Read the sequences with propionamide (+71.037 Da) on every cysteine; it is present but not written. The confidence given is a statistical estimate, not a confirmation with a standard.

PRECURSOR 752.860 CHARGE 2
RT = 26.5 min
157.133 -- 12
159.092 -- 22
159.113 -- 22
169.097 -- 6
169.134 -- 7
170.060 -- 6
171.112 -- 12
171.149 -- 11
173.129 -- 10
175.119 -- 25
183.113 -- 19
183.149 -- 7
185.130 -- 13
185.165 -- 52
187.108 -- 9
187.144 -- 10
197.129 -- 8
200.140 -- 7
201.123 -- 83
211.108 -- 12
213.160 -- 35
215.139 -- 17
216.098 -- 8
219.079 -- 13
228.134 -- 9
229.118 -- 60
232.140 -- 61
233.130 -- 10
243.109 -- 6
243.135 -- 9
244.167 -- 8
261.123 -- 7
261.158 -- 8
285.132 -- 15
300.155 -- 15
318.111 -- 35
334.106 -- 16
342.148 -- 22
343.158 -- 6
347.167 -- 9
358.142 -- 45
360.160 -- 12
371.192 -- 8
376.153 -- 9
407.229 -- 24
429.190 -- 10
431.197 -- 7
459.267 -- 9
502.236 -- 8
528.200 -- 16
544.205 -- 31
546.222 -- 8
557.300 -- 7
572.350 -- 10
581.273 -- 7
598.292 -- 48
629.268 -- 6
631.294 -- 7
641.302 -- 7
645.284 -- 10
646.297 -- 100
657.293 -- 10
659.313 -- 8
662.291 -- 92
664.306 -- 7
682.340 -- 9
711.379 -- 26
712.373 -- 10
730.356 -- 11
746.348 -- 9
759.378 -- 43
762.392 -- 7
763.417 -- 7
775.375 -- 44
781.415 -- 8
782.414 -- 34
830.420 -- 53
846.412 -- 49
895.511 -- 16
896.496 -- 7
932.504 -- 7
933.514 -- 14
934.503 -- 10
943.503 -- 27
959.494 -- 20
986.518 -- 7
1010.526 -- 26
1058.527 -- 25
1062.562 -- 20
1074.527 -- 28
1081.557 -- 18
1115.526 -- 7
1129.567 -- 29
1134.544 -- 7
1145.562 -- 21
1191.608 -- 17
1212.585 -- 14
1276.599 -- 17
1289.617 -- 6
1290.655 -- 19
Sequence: EVMADLALPM[Oxidation]ADGR, moderate, 70%; or EVM[Oxidation]ADLALPMADGR, very low, 30%
Same sequence; the site is what is uncertain.
From protein: Prostacyclin synthase (Ptgis, O35074); Taxon: Mus musculus; Observed mass: 1503.705 Da
Fragment assignments, taking the likeliest candidate: 175.12 = y1; 201.12 = a2; 211.11 = b2-H2O; 229.12 = b2; 232.14 = y2; 300.16 = internal ADL; 318.11 = internal MAD; 334.11 = internal M[Oxidation]AD; 342.15 = b3-H2O; 347.17 = y3; 360.16 = b3; 371.19 = internal ADLA; 431.20 = b4; 546.22 = b5; 598.29 = y6-CH4SO; 641.30 = b6-H2O; 659.31 = b6; 662.29 = y6; 711.38 = y7-CH4SO; 775.38 = y7; 782.41 = y8-CH4SO; 846.41 = y8; 959.49 = y9; 1010.53 = y10-CH4SO; 1074.53 = y10; 1081.56 = y11-CH4SO; 1145.56 = y11; 1276.60 = y12

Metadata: The sample was sourced from Mus musculus. Sample details: strain: C2C12A2 myoblast subclone; material: small extracellular vesicles (exosomes) from culture supernatant; extract: ultracentrifugation exosome pellet, SDS-PAGE in-gel trypsin digest. Peptides were produced with trypsin as the protease. Spectra from Orbitrap Exploris 240, fragmentation method HCD.